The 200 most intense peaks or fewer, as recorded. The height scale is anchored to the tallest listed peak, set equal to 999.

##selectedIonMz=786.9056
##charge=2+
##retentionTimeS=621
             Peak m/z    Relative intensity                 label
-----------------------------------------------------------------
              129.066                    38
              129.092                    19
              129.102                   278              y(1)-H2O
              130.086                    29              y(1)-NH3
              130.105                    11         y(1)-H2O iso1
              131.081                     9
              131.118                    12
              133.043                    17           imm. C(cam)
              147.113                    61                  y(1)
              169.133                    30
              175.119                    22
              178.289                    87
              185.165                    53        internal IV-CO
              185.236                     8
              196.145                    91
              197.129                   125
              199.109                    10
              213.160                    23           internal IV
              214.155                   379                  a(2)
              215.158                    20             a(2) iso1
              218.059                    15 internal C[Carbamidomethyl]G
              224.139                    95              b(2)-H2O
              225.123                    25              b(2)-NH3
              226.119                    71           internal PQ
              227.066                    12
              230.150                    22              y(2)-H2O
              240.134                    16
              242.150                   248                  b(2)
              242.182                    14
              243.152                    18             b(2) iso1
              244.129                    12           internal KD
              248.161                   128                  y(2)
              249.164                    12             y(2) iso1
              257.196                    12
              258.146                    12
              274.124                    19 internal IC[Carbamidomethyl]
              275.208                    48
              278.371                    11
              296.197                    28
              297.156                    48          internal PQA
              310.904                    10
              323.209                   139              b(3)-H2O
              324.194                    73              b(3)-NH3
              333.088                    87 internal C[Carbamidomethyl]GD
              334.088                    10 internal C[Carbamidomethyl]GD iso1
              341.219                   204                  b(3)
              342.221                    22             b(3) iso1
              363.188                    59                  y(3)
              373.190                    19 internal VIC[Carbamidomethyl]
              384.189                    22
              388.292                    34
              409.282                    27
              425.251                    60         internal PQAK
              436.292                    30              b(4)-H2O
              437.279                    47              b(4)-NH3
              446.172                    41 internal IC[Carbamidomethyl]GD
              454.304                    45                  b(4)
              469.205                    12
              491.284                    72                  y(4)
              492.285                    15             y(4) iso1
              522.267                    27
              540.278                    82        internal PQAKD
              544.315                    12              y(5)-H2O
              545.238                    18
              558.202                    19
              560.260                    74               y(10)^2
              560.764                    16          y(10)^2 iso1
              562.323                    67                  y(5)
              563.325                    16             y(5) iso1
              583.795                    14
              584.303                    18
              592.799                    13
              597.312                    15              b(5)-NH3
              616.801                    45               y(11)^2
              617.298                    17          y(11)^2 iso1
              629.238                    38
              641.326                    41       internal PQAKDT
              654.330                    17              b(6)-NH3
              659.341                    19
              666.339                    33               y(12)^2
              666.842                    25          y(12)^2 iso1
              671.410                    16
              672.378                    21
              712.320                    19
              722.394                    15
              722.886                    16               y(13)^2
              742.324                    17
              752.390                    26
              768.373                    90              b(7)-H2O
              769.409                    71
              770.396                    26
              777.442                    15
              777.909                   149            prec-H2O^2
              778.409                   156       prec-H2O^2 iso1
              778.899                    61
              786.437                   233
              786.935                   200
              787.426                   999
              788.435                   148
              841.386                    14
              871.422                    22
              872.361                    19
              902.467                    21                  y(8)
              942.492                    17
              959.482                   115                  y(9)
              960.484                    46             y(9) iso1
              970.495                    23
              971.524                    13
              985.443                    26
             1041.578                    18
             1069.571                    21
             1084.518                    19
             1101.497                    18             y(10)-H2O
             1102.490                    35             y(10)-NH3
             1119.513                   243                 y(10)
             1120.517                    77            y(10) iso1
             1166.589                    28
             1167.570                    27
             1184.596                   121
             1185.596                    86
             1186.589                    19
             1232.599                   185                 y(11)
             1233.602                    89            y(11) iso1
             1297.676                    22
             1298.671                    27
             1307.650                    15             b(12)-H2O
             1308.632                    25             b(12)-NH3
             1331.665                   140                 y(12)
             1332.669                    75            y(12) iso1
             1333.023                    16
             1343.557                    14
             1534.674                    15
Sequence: QIVIC[Carbamidomethyl]GDPQAKDTK
Estimated confidence: 99%
Modified residues: carbamidomethylation on C5
Error: -0.7 ppm
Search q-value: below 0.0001
From protein: Spermatogenesis-associated protein 20 (Spata20, Q80YT5)
Species: Mus musculus

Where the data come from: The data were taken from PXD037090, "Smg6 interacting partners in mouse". The sample is from Mus musculus. Adult mouse testis lysate in nondenaturing buffer; IP with anti-SMG6, anti-SMG7 or rabbit IgG on Dynabeads Protein G; washed; nanoLC (C18, 30 min gradient) Orbitrap MS with HCD data-dependent acquisition. Sample conditions: material: chromatoid body from testis; genotype: control (Smg6 floxed, Ngn3-Cre negative); extract: DDX4 immunoprecipitation (chromatoid body isolation). Protease used: trypsin. Mass spectrometer: LTQ Orbitrap Elite. Fragmentation method: HCD.